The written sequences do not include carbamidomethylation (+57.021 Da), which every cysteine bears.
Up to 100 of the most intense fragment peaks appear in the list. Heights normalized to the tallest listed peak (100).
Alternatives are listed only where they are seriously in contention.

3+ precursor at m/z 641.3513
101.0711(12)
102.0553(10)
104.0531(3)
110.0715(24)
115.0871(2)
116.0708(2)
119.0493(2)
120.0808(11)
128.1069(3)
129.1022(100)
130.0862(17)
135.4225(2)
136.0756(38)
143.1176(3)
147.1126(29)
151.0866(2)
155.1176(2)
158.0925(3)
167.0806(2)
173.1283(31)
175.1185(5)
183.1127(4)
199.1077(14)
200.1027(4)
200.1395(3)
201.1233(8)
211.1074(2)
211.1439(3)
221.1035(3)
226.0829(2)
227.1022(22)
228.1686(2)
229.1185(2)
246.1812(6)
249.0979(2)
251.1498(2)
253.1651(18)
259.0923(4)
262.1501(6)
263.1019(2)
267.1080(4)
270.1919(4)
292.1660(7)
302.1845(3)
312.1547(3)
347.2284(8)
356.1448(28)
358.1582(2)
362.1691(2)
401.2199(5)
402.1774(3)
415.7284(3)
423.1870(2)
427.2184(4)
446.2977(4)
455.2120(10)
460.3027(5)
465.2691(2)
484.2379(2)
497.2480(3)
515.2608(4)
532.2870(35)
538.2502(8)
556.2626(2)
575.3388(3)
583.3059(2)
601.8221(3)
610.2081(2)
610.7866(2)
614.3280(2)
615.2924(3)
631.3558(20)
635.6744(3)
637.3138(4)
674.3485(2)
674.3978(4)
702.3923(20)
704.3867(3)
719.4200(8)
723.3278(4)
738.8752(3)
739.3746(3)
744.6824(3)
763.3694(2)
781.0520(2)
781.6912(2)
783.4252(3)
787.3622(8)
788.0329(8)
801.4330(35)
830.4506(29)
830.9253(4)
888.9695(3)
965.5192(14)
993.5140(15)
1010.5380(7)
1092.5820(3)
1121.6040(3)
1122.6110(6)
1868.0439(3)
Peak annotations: 101.0711 [Q immonium]; 102.0553 [E immonium]; 120.0808 [F immonium]; 129.1022 [y1-H2O]; 130.0862 [y1-NH3]; 136.0756 [Y immonium]; 147.1126 [y1]; 173.1283 [int. VT-CO]; 183.1127 [int. VT-H2O]; 199.1077 [int. PE-CO]; 200.1027 [int. AQ]; 201.1233 [int. VT]; 211.1074 [int. EV-H2O]; 227.1022 [int. PE]; 228.1686 [y2-H2O]; 229.1185 [int. EV]; 246.1812 [y2]; 253.1651 [b2-NH3]; 259.0923 [int. EE]; 263.1019 [int. FD]; 270.1919 [b2]; 292.1660 [int. YK]; 347.2284 [y3]; 356.1448 [int. PEE]; 358.1582 [int. EEV]; 362.1691 [int. FDV]; 401.2199 [y7++]; 415.7284 [b7++]; 446.2977 [y4]; 455.2120 [int. PEEV]; 465.2691 [y8++]; 484.2379 [int. KPEE]; 515.2608 [b4-NH3]; 532.2870 [b4]; 556.2626 [int. PEEVT]; 575.3388 [y5]; 601.8221 [y10-H2O++]; 614.3280 [b5-NH3]; 631.3558 [b5]; 635.6744 [parent-NH3+++]; 674.3485 [b11++]; 674.3978 [a6]; 702.3923 [b6]; 704.3867 [y6]; 738.8752 [b12++]; 739.3746 [b12++ M+1]; 783.4252 [y7-H2O]; 801.4330 [y7]; 830.4506 [b7]; 965.5192 [a8]; 993.5140 [b8]; 1092.5820 [y9]; 1121.6040 [b9]
Suggested sequence: LRFDVAQYKPEEVTVK
Confidence in the match: 99%
PTMs: none
Chemical formula: C88H140N22O26
Precursor mass error: +0.6 ppm
Explained intensity: 77%
Bond coverage: 13 of 15
Species: Brugia malayi
Precursor neutral mass: 1921.032 Da
Residues whose order the peaks leave open: L1-R2, F3-D4

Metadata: The sample analysed here came from Brugia malayi. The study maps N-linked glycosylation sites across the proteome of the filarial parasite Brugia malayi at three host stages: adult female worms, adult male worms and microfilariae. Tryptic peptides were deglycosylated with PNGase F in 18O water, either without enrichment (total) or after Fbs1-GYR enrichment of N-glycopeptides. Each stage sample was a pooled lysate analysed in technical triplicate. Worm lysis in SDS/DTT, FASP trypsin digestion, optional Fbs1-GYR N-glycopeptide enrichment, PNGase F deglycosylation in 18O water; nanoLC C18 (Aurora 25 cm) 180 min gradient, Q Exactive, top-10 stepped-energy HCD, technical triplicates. Proteins were proteolysed with trypsin. Source instrument: Q Exactive.